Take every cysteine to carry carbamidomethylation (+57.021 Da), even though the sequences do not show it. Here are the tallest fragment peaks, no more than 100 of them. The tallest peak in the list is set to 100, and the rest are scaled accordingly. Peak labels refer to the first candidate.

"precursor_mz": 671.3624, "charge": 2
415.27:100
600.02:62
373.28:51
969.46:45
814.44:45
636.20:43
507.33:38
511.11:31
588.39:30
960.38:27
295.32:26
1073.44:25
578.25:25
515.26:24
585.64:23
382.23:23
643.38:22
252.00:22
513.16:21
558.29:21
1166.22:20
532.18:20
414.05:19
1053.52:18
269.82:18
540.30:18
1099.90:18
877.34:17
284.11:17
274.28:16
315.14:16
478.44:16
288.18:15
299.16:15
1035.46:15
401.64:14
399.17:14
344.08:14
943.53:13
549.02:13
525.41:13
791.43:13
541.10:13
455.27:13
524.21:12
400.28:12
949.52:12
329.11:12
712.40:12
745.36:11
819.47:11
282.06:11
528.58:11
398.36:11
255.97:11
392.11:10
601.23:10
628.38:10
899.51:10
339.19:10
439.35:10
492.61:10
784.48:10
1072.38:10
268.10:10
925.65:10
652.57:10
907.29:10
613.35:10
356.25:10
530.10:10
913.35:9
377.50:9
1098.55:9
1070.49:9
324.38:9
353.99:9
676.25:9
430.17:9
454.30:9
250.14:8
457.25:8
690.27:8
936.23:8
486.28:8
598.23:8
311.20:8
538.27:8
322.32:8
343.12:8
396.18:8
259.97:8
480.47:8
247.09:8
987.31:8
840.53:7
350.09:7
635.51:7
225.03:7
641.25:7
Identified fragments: 373.28: y3+, 814.44: y7+, 943.53: y8+, 1072.38: y9+, 399.17: b3+, 712.40: b6+, 840.53: b7+, 969.46: b8+, 1070.49: b9+, 382.23: b3-NH3+, 511.11: b4-NH3+, 1053.52: b9-NH3+
Assignment: RLEEALQETPR
Estimated confidence: 0.99
Mods: none; Precursor error: +4.0 ppm; Share of listed intensity explained: 17%; Backbone bonds with an ion: 7 of 10; Neutral mass: 1340.710 Da; Order not fixed by the main ion series: R1-L2, A5-L6, P10-R11

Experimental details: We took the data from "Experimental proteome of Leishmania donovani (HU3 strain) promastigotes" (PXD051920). organism=Leishmania donovani. Sample details: strain: HU3; material: promastigote cells; time: mid-logarithmic growth phase; medium: RPMI with 10% fetal bovine serum and hemin. Cleavage enzyme: trypsin. Note that the instrument was LTQ Orbitrap Velos. Fragment tolerance: 0.5 m/z.